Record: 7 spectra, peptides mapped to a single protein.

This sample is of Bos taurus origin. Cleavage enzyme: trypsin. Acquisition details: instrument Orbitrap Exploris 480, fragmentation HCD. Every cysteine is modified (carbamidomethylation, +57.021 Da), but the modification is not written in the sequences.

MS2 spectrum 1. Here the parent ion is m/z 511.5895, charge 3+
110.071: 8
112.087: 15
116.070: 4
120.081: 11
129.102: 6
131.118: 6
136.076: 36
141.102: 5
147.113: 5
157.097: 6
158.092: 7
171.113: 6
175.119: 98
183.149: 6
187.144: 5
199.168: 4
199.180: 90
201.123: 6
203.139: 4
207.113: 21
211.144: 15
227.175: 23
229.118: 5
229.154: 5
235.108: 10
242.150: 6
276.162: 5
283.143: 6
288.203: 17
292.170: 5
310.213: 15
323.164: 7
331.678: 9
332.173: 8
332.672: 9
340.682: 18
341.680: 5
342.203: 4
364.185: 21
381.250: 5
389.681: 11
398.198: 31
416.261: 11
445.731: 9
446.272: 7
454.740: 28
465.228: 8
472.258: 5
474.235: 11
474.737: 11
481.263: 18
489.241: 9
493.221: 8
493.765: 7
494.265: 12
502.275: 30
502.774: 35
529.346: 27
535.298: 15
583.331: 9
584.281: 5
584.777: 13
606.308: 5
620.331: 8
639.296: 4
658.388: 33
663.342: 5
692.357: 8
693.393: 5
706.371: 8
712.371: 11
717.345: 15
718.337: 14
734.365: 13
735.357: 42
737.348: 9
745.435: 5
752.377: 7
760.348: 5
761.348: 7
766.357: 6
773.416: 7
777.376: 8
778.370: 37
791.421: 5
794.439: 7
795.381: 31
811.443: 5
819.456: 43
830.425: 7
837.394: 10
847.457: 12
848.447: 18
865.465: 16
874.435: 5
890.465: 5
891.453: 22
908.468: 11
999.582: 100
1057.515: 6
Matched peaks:
immonium H: 110.071
immonium R-NH3: 112.087
immonium Y: 136.076
y1-NH3: 158.092
y1: 175.119
a2: 207.113
b2: 235.108
y2: 276.162
y5^2: 292.170
y4: 446.272
y5: 583.331
y10-H2O^2: 584.281
y10-NH3^2: 584.777
y6: 712.371
y7: 811.443
y9: 1057.515
Putative IDs: {"AYLQDMVEHGITR": "99%"}

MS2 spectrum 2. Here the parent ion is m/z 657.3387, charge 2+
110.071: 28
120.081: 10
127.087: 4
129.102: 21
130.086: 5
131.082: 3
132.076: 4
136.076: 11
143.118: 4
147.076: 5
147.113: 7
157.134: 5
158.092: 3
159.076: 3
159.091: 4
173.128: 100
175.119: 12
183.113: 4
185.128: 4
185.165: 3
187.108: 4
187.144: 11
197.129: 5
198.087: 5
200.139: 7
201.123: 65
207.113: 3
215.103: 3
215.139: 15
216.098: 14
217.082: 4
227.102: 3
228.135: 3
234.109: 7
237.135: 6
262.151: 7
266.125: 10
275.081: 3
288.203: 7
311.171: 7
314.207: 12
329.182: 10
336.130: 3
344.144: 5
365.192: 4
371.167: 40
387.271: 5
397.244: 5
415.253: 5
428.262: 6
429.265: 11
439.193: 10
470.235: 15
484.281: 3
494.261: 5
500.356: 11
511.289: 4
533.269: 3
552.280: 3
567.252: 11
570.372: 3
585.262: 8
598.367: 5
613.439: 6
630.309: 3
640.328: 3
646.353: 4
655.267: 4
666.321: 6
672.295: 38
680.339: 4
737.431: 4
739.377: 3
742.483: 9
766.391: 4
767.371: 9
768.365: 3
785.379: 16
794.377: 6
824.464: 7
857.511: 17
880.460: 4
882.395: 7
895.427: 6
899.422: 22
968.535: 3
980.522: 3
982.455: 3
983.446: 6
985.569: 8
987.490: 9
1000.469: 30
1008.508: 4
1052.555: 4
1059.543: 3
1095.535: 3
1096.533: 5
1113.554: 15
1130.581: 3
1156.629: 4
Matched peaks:
immonium H: 110.071
a2: 173.128
b2-H2O: 183.113
int. DV-CO: 187.108
int. LT-CO: 187.144
int. LT-H2O: 197.129
int. NI-CO: 200.139
b2: 201.123
int. DV: 215.103
int. LT: 215.139
y2-H2O: 216.098
y2-NH3: 217.082
int. NI: 228.135
y2: 234.109
int. VH: 237.135
int. HQ: 266.125
int. LTN-H2O: 311.171
b3: 314.207
int. LTN: 329.182
int. VHQ: 365.192
y3: 371.167
b4-H2O: 397.244
b4: 415.253
int. SDVH: 439.193
y4: 470.235
b5-H2O: 511.289
y5-H2O: 567.252
y5: 585.262
y6-NH3: 655.267
y6: 672.295
y7-H2O: 767.371
y7: 785.379
y8-NH3: 882.395
y8: 899.422
y9-H2O: 982.455
y9-NH3: 983.446
y9: 1000.469
y10-H2O: 1095.535
y10-NH3: 1096.533
y10: 1113.554
Putative IDs: {"SILTNISDVHQS": "99%"}

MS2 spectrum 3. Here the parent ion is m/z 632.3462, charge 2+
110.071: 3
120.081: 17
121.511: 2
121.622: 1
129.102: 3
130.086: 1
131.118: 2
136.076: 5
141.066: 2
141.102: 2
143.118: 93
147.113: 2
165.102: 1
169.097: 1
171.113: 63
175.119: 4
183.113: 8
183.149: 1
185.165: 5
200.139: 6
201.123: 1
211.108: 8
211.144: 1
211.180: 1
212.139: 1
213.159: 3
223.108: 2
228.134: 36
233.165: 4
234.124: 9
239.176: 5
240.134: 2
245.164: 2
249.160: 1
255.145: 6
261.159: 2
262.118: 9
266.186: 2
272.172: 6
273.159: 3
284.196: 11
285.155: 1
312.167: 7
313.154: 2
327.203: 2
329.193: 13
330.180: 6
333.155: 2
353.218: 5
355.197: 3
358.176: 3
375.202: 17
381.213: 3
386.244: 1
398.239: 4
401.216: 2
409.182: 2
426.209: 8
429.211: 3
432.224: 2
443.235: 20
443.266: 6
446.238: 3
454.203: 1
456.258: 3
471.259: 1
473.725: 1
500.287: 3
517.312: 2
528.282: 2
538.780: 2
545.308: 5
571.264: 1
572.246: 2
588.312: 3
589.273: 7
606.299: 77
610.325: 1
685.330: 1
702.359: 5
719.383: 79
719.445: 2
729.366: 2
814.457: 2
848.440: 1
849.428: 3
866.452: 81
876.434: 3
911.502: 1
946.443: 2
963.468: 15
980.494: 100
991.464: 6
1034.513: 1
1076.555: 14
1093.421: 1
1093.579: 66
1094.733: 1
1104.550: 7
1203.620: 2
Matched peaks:
immonium F: 120.081
immonium Y: 136.076
a2: 143.118
b2: 171.113
y1: 175.119
int. VL-CO: 185.165
int. LN-CO: 200.139
int. VL: 213.159
int. LN: 228.134
int. FL-CO: 233.165
int. NF-CO: 234.124
y2-NH3: 255.145
int. FL: 261.159
int. NF: 262.118
b3-H2O: 266.186
y2: 272.172
b3: 284.196
y3-NH3: 312.167
int. VLN: 327.203
y3: 329.193
int. LNF: 375.202
b4-NH3: 381.213
b4: 398.239
y4-NH3: 426.209
y4: 443.235
a5: 517.312
b5-NH3: 528.282
y9-NH3^2: 538.780
b5: 545.308
y10-NH3^2: 588.312
y5-NH3: 589.273
y5: 606.299
y6-NH3: 702.359
y6: 719.383
y7-NH3: 849.428
y7: 866.452
y8-NH3: 963.468
y8: 980.494
y9-NH3: 1076.555
y9: 1093.579
Putative IDs: {"AVLNFLYNGPR": "99%"}

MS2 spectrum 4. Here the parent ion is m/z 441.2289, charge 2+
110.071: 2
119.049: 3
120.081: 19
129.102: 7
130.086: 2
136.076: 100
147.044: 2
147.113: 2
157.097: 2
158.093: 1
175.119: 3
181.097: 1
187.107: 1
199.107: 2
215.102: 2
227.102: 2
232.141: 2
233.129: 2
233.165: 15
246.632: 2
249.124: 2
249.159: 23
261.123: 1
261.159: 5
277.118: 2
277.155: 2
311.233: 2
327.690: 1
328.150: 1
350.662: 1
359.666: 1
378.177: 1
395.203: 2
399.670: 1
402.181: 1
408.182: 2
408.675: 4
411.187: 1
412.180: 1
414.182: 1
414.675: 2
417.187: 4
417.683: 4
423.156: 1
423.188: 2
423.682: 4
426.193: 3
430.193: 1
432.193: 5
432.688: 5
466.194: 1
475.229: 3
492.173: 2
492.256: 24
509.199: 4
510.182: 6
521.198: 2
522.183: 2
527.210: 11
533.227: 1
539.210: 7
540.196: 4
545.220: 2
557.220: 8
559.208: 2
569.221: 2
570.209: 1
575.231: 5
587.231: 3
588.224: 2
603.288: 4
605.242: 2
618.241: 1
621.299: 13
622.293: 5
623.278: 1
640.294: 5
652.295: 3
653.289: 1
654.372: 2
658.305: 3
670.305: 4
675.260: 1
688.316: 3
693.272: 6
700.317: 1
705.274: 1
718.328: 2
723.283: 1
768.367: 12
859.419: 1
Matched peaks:
immonium F: 120.081
immonium Y: 136.076
y1-NH3: 158.093
y1: 175.119
int. EP-CO: 199.107
int. EP: 227.102
y2: 232.141
int. PY-CO: 233.129
a2: 233.165
y4^2: 246.632
int. FE-CO: 249.124
int. PY: 261.123
b2: 261.159
int. FE: 277.118
y3-NH3: 378.177
y3: 395.203
y4-NH3: 475.229
y4: 492.256
y5-H2O: 603.288
y5: 621.299
y6: 768.367
Putative IDs: {"IFEPYGR": "99%"}

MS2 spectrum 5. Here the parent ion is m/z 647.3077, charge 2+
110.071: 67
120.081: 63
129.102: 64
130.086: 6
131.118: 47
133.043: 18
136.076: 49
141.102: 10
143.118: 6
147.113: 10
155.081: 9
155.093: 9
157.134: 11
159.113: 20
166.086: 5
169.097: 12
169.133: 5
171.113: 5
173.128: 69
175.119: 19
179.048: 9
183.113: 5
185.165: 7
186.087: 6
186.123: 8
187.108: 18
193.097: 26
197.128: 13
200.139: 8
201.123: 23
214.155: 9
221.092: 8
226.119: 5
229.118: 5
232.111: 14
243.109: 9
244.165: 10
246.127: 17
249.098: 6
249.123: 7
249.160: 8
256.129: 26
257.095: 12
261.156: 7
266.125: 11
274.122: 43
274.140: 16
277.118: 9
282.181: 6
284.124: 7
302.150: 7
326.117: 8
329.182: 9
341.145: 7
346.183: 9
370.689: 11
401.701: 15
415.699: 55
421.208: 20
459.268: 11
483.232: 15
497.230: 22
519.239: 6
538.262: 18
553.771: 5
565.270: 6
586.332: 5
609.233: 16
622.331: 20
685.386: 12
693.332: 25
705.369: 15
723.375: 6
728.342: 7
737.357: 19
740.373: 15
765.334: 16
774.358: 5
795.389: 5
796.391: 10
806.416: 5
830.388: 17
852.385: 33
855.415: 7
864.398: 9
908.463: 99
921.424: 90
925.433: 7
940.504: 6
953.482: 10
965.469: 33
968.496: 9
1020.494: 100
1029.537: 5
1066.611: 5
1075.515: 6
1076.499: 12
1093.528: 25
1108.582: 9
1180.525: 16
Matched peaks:
immonium F: 120.081
immonium C(cam): 133.043
y1: 166.086
a2: 246.127
b2: 274.122
int. PGE: 284.124
y2: 326.117
y5: 609.233
b6: 685.386
y6: 765.334
y7: 864.398
y8: 921.424
a9: 940.504
b9: 968.496
y9: 1020.494
y10: 1180.525
Putative IDs: {"LCVGVRPGECF": "99%"}

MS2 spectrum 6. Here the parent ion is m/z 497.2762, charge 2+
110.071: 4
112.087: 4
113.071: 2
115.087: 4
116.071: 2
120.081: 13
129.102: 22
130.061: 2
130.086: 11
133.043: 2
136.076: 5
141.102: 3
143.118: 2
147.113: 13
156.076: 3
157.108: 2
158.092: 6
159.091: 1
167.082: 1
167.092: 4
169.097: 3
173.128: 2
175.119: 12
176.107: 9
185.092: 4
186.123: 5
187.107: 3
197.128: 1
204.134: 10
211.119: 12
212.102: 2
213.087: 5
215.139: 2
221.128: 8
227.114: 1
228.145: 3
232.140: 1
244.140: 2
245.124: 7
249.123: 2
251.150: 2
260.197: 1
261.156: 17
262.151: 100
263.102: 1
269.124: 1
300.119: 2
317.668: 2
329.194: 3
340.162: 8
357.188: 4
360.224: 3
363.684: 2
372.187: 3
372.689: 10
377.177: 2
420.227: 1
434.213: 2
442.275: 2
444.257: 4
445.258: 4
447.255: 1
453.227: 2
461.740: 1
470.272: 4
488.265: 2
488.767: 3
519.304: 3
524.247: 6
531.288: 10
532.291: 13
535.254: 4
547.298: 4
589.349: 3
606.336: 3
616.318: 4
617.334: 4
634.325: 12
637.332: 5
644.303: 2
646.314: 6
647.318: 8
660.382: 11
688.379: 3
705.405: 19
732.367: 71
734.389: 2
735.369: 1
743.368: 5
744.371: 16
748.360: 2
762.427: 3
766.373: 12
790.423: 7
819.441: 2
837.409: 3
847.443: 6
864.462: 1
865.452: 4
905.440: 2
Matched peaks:
immonium R-NH3: 112.087
y1-H2O: 129.102
y1-NH3: 130.086
immonium Y: 136.076
y1: 147.113
y2-H2O: 186.123
y2-NH3: 187.107
y2: 204.134
y3: 261.156
b6^2: 317.668
y4: 360.224
b4: 434.213
y5: 447.255
p-NH3^2: 488.767
a5: 519.304
b5: 547.298
a6: 606.336
b6-H2O: 616.318
b6: 634.325
a8: 762.427
b8: 790.423
y9-H2O: 819.441
b9: 847.443
Putative IDs: {"RYGGISVGGK": "99%"}

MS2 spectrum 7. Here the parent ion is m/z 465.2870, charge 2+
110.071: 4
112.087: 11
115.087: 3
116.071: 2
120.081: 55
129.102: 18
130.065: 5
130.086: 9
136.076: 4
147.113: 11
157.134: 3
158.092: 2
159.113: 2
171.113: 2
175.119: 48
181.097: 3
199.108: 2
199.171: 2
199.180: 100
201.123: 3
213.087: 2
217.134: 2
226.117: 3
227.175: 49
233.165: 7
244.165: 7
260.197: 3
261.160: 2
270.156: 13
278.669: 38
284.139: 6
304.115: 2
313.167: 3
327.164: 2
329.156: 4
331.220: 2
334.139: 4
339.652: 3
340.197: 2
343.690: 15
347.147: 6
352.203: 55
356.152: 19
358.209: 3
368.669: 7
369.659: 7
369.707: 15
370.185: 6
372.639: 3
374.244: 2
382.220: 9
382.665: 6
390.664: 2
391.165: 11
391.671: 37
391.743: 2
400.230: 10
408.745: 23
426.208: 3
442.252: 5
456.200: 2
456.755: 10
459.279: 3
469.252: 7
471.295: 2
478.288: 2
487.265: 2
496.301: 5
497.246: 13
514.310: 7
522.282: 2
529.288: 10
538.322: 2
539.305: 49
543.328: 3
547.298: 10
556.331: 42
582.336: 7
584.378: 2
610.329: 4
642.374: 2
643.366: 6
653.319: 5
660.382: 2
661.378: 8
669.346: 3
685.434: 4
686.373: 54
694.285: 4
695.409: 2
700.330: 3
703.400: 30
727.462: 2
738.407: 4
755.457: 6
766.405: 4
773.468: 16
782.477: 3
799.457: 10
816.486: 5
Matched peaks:
immonium R-NH3: 112.087
immonium F: 120.081
y1-NH3: 158.092
y1: 175.119
a2: 199.180
int. PQ: 226.117
b2: 227.175
int. IF-CO: 233.165
int. IF: 261.160
y4-NH3^2: 270.156
y4^2: 278.669
y2: 331.220
y5-NH3^2: 343.690
y5^2: 352.203
b3: 374.244
int. PQR: 382.220
y6-NH3^2: 400.230
y6^2: 408.745
y3-NH3: 442.252
y3: 459.279
b4: 471.295
int. FPQR: 529.288
y4-H2O: 538.322
y4-NH3: 539.305
y4: 556.331
y5-NH3: 686.373
y5: 703.400
a6: 727.462
b6: 755.457
y6-NH3: 799.457
y6: 816.486
Putative IDs: {"LIFPQRR": "99%"}

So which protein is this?
Retinal-specific phospholipid-transporting ATPase ABCA4 (ABCA4, F1MWM0).